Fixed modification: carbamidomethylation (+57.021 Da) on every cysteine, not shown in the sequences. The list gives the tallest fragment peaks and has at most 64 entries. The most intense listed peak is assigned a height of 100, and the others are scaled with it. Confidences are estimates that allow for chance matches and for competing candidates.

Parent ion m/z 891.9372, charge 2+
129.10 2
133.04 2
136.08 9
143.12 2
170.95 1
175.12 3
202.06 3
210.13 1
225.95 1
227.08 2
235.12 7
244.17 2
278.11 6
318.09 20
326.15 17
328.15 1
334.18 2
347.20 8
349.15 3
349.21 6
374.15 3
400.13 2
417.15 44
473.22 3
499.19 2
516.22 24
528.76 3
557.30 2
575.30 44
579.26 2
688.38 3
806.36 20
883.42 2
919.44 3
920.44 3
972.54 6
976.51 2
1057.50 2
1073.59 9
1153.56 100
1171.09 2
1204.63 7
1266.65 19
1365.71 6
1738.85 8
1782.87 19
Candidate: VAYNMMTGQVIPETTK
Conf.: 90%
Modifications: none | Calculated mass: 1781.8692 Da | Error: -5.2 ppm | Bonds covered: 7 of 15 | Species: Nematostella vectensis | Order taken from the database: V1-Y3, N4-M5, G8-V10, P12-E13, T14-K16
Ion assignments:
129.10  y1-H2O
136.08  imm Y
143.12  a2
328.15  int. PET
334.18  b3
349.15  int. AYN
349.21  y3
557.30  y5-H2O
575.30  y5
579.26  b5
688.38  y6
883.42  prec-NH3^2
972.54  y9
1073.59  y10
1204.63  y11
1782.87  prec

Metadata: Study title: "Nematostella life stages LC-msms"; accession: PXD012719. Sample from Nematostella vectensis. Digest: trypsin. Instrument: Q Exactive. Note that fragments of known charge are reported as if singly charged.